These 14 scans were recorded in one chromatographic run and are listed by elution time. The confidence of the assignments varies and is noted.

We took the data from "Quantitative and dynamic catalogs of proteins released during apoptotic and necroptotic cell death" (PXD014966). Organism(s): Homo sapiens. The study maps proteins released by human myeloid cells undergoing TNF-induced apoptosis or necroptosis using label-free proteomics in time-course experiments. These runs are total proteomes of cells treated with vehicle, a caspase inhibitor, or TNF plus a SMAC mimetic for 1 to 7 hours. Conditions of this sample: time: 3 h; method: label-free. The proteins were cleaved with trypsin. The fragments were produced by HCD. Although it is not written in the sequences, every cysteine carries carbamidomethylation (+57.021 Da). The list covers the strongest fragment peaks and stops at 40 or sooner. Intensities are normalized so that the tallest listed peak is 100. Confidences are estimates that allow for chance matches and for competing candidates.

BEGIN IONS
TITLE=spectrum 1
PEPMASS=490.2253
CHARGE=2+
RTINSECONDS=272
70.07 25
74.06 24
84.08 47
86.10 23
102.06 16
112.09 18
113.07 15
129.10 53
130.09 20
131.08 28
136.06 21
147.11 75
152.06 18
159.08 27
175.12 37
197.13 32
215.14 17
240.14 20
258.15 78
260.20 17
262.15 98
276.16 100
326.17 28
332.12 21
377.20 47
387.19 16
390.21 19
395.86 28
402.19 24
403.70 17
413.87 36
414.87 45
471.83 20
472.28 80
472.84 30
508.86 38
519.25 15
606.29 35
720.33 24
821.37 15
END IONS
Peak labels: 175.12 is y1 +R, 390.21 is y3 +TN, 519.25 is y4 +E, 606.29 is y5 +S, 720.33 is y6 +N, 821.37 is y7 +T, 159.08 is b2 +AS, 402.19 is y7-H2O^2, 131.08 is a2, 74.06 is T immonium, 102.06 is E immonium, 112.09 is R-NH3 immonium
Sequence: ASTNSETNR
ID confidence: very strong
Backbone bonds with an ion: 6 of 8; Source protein: Myelin basic protein (MBP, P02686); Residues: 15-23; Observed mass: 978.436 Da; Order not fixed by the main ion series: A1-S2, T7-N8

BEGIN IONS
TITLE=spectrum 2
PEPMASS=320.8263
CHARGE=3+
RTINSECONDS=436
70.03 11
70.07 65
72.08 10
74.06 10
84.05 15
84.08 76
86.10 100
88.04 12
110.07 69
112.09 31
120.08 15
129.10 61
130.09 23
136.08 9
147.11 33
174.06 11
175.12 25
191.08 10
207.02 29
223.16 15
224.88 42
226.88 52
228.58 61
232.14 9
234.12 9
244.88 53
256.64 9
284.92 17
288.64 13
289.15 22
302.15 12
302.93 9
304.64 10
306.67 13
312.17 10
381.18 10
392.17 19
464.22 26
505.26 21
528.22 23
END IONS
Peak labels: 147.11 is y1 +K, 74.06 is y1^2, 306.67 is y5^2, 129.10 is y1-H2O, 130.09 is y1-NH3, 84.08 is K-NH3 immonium, 88.04 is D immonium, 110.07 is H immonium, 112.09 is R-NH3 immonium, 120.08 is F immonium
Sequence: SNFHDGRK
ID confidence: weak
Observed mass: 959.457 Da

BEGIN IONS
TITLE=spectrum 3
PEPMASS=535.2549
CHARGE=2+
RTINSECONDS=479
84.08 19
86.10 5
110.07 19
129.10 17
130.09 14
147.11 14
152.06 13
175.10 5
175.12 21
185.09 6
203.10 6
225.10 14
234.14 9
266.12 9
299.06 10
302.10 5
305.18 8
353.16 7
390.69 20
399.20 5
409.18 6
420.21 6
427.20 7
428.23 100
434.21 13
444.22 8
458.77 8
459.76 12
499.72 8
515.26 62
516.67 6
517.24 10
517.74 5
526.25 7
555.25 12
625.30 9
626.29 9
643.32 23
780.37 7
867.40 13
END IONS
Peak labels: 175.12 is y1 +R, 515.26 is y4 +PQD, 643.32 is y5 +Q, 867.40 is y7 +SH, 434.21 is y7^2, 203.10 is b2 +TT, 427.20 is b4 +SH, 555.25 is b5 +Q, 780.37 is b7 +PQ, 390.69 is b7^2, 625.30 is y5-H2O, 626.29 is y5-NH3, 185.09 is b2-H2O, 409.18 is b4-H2O, 175.10 is a2, 399.20 is a4, 526.25 is precursor-H2O^2, 225.10 is int(SH), 266.12 is int(HQ), 353.16 is int(SHQ), 110.07 is H immonium
Sequence: TTSHQPQDR
ID confidence: very strong
Backbone bonds with an ion: 5 of 8; Source protein: Equilibrative nucleoside transporter 1 (SLC29A1, Q99808); Residues: 2-10; Observed mass: 1068.495 Da; Order not fixed by the main ion series: S3-H4, P6-Q7

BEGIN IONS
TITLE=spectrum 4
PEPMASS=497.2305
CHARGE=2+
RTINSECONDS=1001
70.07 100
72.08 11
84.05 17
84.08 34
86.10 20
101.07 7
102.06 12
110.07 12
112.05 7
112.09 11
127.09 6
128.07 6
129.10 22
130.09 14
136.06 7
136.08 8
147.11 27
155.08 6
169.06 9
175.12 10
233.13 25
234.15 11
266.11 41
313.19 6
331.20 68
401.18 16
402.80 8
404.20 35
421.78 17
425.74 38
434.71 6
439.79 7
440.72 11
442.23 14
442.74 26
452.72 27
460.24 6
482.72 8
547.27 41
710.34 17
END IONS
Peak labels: 147.11 is y1 +K, 234.15 is y2 +S, 331.20 is y3 +P, 460.24 is y4 +E, 547.27 is y5 +S, 710.34 is y6 +Y, 404.20 is y7^2 +P, 129.10 is y1-H2O, 130.09 is y1-NH3, 313.19 is y3-H2O, 442.23 is y4-H2O, 169.06 is b2-H2O, 266.11 is b3-H2O, 102.06 is a1, 127.09 is int(GP-CO), 155.08 is int(GP), 70.07 is P immonium, 84.05 is E-H2O immonium, 84.08 is K-NH3 immonium, 136.08 is Y immonium
Sequence: EGPYSEPSK
ID confidence: very strong
Backbone bonds with an ion: 7 of 8; Source protein: PALM2-AKAP2 fusion protein (PALM2AKAP2, Q9Y2D5); Residues: 646-654; Observed mass: 992.446 Da; Order not fixed by the main ion series: E1-G2

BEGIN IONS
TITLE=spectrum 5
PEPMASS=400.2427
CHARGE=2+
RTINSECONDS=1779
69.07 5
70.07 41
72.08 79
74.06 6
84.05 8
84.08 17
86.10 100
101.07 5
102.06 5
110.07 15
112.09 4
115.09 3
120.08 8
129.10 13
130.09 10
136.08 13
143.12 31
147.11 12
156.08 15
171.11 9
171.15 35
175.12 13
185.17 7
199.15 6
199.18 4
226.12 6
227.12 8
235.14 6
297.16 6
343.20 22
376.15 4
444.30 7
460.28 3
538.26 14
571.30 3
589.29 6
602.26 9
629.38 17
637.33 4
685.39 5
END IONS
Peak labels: 175.12 is y1 +R, 444.30 is y4 +GVL, 629.38 is y6 +GQ, 171.11 is b2 +AV, 143.12 is a2, 72.08 is V immonium, 84.05 is Q-NH3 immonium, 86.10 is L/I immonium, 101.07 is Q immonium, 112.09 is R-NH3 immonium
Sequence: AVGQGVLR
ID confidence: moderate
Observed mass: 798.471 Da

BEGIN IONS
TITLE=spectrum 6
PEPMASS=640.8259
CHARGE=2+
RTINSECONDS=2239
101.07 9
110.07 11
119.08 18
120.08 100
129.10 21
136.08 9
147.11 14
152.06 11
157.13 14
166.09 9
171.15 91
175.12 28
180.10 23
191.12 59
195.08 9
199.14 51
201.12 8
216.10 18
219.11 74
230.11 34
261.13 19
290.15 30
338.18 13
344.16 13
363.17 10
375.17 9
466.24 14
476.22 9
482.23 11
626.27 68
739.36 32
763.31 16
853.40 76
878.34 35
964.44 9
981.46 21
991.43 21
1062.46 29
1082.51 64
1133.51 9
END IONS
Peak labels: 175.12 is y1 +R, 338.18 is y2 +Y, 466.24 is y3 +Q, 626.27 is y4 +C, 739.36 is y5 +I, 853.40 is y6 +N, 981.46 is y7 +Q, 1082.51 is y8 +T, 199.14 is b2 +VV, 964.44 is y7-NH3, 171.15 is a2, 201.12 is int(VT), 230.11 is int(TQ), 344.16 is int(TQN), 101.07 is Q immonium, 136.08 is Y immonium
Sequence: VVTQNICQYR
ID confidence: very strong
Backbone bonds with an ion: 8 of 9; Source protein: Cell cycle and apoptosis regulator protein 2 (CCAR2, Q8N163); Residues: 748-757; Observed mass: 1279.637 Da; Order not fixed by the main ion series: none
Probably co-isolated: FAALDNEEEDK (2+), giving 147.11 is y1, 219.11 is b2, 290.15 is b3, 763.31 is y6, 878.34 is y7, 991.43 is y8, 1062.46 is y9

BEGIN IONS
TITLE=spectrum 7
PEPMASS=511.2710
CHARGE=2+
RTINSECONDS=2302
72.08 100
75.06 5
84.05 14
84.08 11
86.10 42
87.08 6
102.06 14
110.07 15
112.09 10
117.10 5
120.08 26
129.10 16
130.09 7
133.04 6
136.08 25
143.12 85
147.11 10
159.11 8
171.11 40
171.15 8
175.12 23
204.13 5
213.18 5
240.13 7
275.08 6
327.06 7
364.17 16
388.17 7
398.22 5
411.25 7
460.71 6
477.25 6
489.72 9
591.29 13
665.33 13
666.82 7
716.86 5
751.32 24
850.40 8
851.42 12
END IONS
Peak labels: 147.11 is y1 +K, 665.33 is y6, 851.42 is y8 +SV, 171.11 is b2 +VA, 129.10 is y1-H2O, 130.09 is y1-NH3, 240.13 is b3-H2O, 143.12 is a2, 72.08 is V immonium, 84.08 is K-NH3 immonium, 120.08 is F immonium
Sequence: VASVFANADK
ID confidence: strong
Backbone bonds with an ion: 3 of 9; Source protein: Protein polybromo-1 (PBRM1, Q86U86); Residues: 1097-1106; Observed mass: 1020.527 Da; Order not fixed by the main ion series: V1-A2, S3-V4, F5-D9

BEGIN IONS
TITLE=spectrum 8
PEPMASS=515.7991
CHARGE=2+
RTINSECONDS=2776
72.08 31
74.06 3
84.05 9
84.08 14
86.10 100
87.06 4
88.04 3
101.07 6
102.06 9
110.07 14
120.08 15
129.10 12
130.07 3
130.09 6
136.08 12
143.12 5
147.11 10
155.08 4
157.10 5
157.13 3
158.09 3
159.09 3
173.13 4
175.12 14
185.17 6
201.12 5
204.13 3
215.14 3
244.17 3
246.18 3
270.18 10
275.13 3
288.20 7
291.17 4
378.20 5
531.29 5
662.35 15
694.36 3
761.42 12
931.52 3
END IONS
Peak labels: 147.11 is y1 +K, 204.13 is y2 +G, 291.17 is y3 +S, 378.20 is y4 +S, 662.35 is y7 +GNL, 761.42 is y8 +V, 931.52 is y10 +GI, 157.10 is b2 +VG, 270.18 is b3 +I, 130.09 is y1-NH3, 129.10 is a2, 173.13 is int(LS-CO), 201.12 is int(LS), 72.08 is V immonium, 84.08 is K-NH3 immonium, 86.10 is L/I immonium, 87.06 is N immonium
Sequence: VGIVGNLSSGK
ID confidence: very strong
Backbone bonds with an ion: 8 of 10; Source protein: Arf-GAP with GTPase, ANK repeat and PH domain-containing protein 3 (AGAP3, Q96P47); Residues: 94-104; Observed mass: 1029.584 Da; Order not fixed by the main ion series: G5-L7

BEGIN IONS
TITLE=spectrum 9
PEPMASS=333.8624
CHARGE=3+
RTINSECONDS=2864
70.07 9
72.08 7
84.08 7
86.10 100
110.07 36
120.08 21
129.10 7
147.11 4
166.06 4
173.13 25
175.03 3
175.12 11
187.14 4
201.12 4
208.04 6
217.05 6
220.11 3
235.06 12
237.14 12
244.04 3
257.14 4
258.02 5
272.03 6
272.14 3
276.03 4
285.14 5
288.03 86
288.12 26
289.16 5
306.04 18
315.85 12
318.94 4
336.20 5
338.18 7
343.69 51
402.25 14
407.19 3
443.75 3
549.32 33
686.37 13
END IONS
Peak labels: 175.12 is y1 +R, 289.16 is y2 +N, 402.25 is y3 +I, 549.32 is y4 +F, 686.37 is y5 +H, 343.69 is y5^2, 443.75 is y7^2 +TV, 272.14 is y2-NH3, 187.14 is a2, 173.13 is int(TV-CO), 201.12 is int(TV), 237.14 is int(VH), 257.14 is int(HF-CO), 285.14 is int(HF), 338.18 is int(TVH), 72.08 is V immonium, 86.10 is L/I immonium, 110.07 is H immonium, 120.08 is F immonium
Sequence: ITVHFINR
ID confidence: very strong
Backbone bonds with an ion: 6 of 7; Source protein: Adrenodoxin, mitochondrial (FDX1, P10109); Residues: 67-74; Observed mass: 998.565 Da; Order not fixed by the main ion series: T2-V3

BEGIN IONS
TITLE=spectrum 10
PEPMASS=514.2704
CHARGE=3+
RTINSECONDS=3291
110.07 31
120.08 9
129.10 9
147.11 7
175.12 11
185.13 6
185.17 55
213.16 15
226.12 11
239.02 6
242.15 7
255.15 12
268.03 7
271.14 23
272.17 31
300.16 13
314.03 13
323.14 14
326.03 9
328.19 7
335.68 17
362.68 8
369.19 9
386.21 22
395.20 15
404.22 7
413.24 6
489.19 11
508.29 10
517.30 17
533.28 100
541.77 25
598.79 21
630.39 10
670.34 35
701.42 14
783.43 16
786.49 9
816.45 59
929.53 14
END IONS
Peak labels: 147.11 is y1 +K, 395.20 is b4, 508.29 is b5 +L, 129.10 is y1-H2O, 110.07 is H immonium
Sequence: HSGLLQSAQEELTK
ID confidence: weak
Observed mass: 1539.789 Da

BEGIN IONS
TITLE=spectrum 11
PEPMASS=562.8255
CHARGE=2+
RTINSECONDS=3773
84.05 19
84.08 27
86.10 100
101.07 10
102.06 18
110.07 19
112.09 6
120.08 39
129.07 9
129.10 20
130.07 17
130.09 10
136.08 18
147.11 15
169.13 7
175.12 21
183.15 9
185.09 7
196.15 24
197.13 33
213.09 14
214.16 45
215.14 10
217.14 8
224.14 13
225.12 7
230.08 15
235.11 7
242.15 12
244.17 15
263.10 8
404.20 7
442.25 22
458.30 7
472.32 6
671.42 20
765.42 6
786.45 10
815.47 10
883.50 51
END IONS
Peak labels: 175.12 is y1 +R, 472.32 is y4 +LLA, 671.42 is y6 +AQ, 786.45 is y7 +D, 883.50 is y8 +P, 442.25 is y8^2, 242.15 is b2 +QL, 224.14 is b2-H2O, 225.12 is b2-NH3, 101.07 is a1, 214.16 is a2, 185.09 is int(PD-CO), 213.09 is int(PD), 84.05 is Q-NH3 immonium, 86.10 is L/I immonium, 112.09 is R-NH3 immonium
Sequence: QLPDAQLLAR
ID confidence: very strong
Backbone bonds with an ion: 5 of 9; Source protein: Prostaglandin G/H synthase 1 (PTGS1, P23219); Residues: 169-178; Observed mass: 1123.636 Da; Order not fixed by the main ion series: Q1-L2, A5-Q6, L7-A9

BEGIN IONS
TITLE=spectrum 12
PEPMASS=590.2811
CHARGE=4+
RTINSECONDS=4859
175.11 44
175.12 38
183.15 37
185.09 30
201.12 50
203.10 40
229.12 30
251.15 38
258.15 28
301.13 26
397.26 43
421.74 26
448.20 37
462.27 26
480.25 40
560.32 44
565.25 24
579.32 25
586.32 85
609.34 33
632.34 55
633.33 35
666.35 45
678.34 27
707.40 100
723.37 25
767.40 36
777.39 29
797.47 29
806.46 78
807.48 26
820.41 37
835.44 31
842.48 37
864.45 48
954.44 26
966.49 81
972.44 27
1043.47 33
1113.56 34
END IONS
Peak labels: 397.26 is y3 +HLK, 560.32 is y4 +Y, 707.40 is y5 +F, 806.46 is y6 +V, 966.49 is y7 +C, 1113.56 is y8 +F, 203.10 is b2 +TT, 185.09 is b2-H2O, 972.44 is b17-H2O^2, 175.11 is a2
Sequence: TTDTTHLSSTEAFCVFYHLK
ID confidence: strong
Backbone bonds with an ion: 7 of 19; Source protein: Proteasome assembly chaperone 1 (PSMG1, O95456); Residues: 108-127; Observed mass: 2357.095 Da; Order not fixed by the main ion series: D3-A12, H18-K20

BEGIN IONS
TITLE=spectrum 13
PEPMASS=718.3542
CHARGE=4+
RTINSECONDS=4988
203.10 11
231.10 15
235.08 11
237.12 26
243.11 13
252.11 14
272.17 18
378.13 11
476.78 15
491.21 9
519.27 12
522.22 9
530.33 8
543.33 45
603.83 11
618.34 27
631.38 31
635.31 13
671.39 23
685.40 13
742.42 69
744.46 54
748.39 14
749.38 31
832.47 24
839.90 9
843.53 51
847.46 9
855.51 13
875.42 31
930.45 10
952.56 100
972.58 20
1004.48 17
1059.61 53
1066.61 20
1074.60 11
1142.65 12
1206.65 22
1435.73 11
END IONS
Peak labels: 930.45 is y8, 1435.73 is y13, 839.90 is y15^2 +NE, 875.42 is y16^2 +A, 252.11 is b2 +NH, 519.27 is b5 +PAV, 618.34 is b6 +V, 749.38 is b7 +M, 1004.48 is b9-H2O
Sequence: NHPAVVMWSVANEPASHLESAGYYLK
ID confidence: strong
Backbone bonds with an ion: 8 of 25; Source protein: Beta-glucuronidase (GUSB, P08236); Residues: 439-464; Observed mass: 2869.388 Da; Order not fixed by the main ion series: N1-H2, P3-V5, W8-V10, N12-E13, P14-L18, E19-K26
Probably co-isolated: TYQELLVNQNPIAQPLASR (3+), giving 522.22 is b4, 543.33 is y5, 635.31 is b5, 671.39 is y6, 742.42 is y7, 748.39 is b6, 847.46 is b7, 855.51 is y8, 952.56 is y9, 1066.61 is y10

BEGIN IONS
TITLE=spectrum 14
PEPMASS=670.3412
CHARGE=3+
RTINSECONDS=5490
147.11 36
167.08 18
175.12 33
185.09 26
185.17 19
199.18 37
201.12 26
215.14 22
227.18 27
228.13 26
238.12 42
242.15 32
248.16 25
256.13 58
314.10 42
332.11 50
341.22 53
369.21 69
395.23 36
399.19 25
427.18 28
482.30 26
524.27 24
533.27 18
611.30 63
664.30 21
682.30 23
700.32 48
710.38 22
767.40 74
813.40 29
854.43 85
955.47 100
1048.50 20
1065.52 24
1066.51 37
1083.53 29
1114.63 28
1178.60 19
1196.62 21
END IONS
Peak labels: 147.11 is y1 +K, 248.16 is y2 +T, 395.23 is y3 +F, 524.27 is y4 +E, 611.30 is y5 +S, 710.38 is y6 +V, 767.40 is y7 +G, 854.43 is y8 +S, 955.47 is y9 +T, 1083.53 is y10 +Q, 1196.62 is y11 +L, 332.11 is b3 +ESD, 700.32 is b7, 813.40 is b8 +I, 1065.52 is y10-H2O, 1066.51 is y10-NH3, 533.27 is y10-H2O^2, 1178.60 is y11-H2O, 314.10 is b3-H2O, 427.18 is b4-H2O, 682.30 is b7-H2O, 167.08 is int(PS-H2O), 185.09 is int(PS), 199.18 is int(IL-CO), 227.18 is int(IL), 238.12 is int(PSA-H2O), 242.15 is int(LQ), 256.13 is int(PSA), 369.21 is int(LPSA), 482.30 is int(PSAIL)
Sequence: ESDLPSAILQTSGVSEFTK
ID confidence: very strong
Backbone bonds with an ion: 13 of 18; Source protein: Cell division cycle 5-like protein (CDC5L, Q99459); Residues: 272-290; Observed mass: 2008.002 Da; Order not fixed by the main ion series: E1-D3, L4-A7